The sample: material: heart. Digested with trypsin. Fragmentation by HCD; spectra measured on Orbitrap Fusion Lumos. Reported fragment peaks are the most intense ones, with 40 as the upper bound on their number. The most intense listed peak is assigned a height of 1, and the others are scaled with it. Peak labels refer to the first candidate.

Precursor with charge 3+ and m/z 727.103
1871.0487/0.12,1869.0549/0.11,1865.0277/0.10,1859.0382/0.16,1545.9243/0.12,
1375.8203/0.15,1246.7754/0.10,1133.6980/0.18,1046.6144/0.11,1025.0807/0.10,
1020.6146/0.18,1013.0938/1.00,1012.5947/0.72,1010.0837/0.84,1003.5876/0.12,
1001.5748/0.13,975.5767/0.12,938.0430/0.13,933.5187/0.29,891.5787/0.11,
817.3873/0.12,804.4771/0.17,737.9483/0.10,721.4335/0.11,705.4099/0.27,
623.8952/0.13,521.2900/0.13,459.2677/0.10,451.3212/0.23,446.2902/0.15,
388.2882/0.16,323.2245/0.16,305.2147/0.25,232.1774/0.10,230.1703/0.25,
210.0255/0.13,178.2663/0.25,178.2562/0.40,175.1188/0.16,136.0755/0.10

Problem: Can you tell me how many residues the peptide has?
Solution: 14 residues in total.

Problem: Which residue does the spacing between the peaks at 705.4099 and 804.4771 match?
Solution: The interval measures 99.0672 and matches valine (V), residue mass 99.0684.

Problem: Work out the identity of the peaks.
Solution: [(175.1188, "y1 +R"), (459.2677, "y4 +GQV"), (891.5787, "y5 +K[TMTpro]"), (446.2902, "y5++"), (1020.6146, "y6 +E"), (1133.6980, "y7 +L"), (1246.7754, "y8 +I"), (623.8952, "y8++"), (1375.8203, "y9 +E"), (737.9483, "y10++ +V"), (1545.9243, "y11 +A"), (521.2900, "b2 +[TMTpro]-SE"), (705.4099, "b4 +LA"), (804.4771, "b5 +V"), (933.5187, "b6 +E"), (1046.6144, "b7 +I"), (1003.5876, "y6-NH3"), (721.4335, "p-NH3+++"), (305.2147, "tag ion")]

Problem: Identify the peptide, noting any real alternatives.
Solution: [TMTpro]-SELAVEILEK[TMTpro]GQVR (confidence 0.99)

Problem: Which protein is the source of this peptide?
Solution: Myomesin-1 (Myom1, Q62234), residues 1230 to 1243.